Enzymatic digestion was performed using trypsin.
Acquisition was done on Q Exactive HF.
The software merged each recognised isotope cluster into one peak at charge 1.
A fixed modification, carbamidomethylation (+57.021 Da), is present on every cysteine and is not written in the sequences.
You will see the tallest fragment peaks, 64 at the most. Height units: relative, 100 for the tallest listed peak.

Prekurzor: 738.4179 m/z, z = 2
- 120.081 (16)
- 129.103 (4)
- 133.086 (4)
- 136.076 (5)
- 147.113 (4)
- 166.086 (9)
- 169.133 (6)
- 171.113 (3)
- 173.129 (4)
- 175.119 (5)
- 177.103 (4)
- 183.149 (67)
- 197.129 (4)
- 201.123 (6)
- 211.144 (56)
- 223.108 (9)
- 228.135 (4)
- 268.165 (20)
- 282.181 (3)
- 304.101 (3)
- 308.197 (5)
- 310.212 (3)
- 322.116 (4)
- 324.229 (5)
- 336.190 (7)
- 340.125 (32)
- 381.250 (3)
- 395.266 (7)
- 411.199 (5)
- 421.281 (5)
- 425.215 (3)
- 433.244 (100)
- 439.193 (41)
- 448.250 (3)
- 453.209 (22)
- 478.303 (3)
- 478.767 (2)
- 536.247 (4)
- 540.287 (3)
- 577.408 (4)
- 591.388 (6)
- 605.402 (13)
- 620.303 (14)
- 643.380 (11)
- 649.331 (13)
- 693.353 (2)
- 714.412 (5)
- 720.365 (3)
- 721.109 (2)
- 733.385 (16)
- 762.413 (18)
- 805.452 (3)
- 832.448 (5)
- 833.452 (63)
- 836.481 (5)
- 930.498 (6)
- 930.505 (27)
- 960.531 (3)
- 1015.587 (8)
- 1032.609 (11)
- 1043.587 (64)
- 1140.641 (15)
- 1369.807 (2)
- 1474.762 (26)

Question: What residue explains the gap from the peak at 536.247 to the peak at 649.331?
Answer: Difference 113.084, in line with leucine or isoleucine (L/I) (residue mass 113.084).

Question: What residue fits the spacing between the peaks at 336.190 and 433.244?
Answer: The observed gap, 97.054, agrees with the residue mass of proline (P), 97.053.

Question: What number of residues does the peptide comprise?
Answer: 14 residues long.

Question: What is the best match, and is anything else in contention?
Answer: DSHVPILAPLPIGF
Posterior probability: 99%

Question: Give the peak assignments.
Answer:
* 433.244 = y4
* 183.149 = internal-PI-CO
* 1043.587 = b10
* 833.452 = b8
* 211.144 = internal-PI
* 439.193 = b4
* 340.125 = b3
* 930.505 = b9
* 268.165 = internal-PIG
* 762.413 = b7
* 120.081 = Imm-F
* 1140.641 = b11
* 649.331 = b6
* 605.402 = internal-PILAPL
* 643.380 = y6
* 223.108 = y2
* 166.086 = y1
* 1015.587 = a10
* 336.190 = y3
* 395.266 = internal-PILA
* 169.133 = internal-VP-CO
* 324.229 = internal-PIL
* 411.199 = a4
* 714.412 = y7
* 308.197 = internal-PLP
* 421.281 = internal-PLPI
* 197.129 = internal-VP
* 322.116 = b3-H2O
* 536.247 = b5
* 171.113 = internal-IG
* 282.181 = internal-LAP
* 381.250 = internal-LPIG
* 478.303 = internal-PLPIG
* 310.212 = internal-VPI
* 805.452 = a8

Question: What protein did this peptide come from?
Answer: Aquaporin PIP1-1 (PIP1-1, P61837), residues 204 to 217; it is shared, with other genes numbering 8.

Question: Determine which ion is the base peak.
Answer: At m/z 433.244: y4, corresponding to the last 4 residues (PIGF), charge 1+.

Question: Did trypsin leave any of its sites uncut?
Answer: Zero missed sites.